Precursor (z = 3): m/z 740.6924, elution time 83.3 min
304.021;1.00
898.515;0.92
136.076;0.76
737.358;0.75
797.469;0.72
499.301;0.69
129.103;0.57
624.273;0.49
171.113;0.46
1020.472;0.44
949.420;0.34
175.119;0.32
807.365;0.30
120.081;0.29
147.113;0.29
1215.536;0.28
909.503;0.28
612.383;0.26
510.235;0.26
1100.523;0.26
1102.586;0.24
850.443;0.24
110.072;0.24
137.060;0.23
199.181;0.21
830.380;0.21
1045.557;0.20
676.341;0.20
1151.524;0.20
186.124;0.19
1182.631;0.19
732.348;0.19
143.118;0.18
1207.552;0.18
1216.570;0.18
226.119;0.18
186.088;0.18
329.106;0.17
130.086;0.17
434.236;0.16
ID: LGAGYVSNDKDSYILNYGDR
Chance of being right: 90%
Modifications: none; Calculated monoisotopic mass: 2219.0495 Da; Explained intensity: 30%; Taxon: Helicobacter cinaedi
Marked peaks: [(136.08, "immonium Y"), (737.36, "y6"), (624.27, "y5"), (171.11, "b2"), (175.12, "y1"), (510.24, "y4"), (850.44, "y7"), (830.38, "y14++"), (143.12, "a2"), (1207.55, "b12"), (186.09, "int. GAG")]

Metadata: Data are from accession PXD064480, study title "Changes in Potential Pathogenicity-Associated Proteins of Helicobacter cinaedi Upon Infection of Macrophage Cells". The material is from Helicobacter cinaedi CCUG 18818 = ATCC BAA-847. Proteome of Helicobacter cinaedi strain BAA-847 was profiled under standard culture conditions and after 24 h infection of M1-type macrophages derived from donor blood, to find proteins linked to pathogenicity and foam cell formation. Sample conditions: strain: ATCC BAA-847. Proteins were cut into peptides with trypsin. Instrument of acquisition: Q Exactive HF.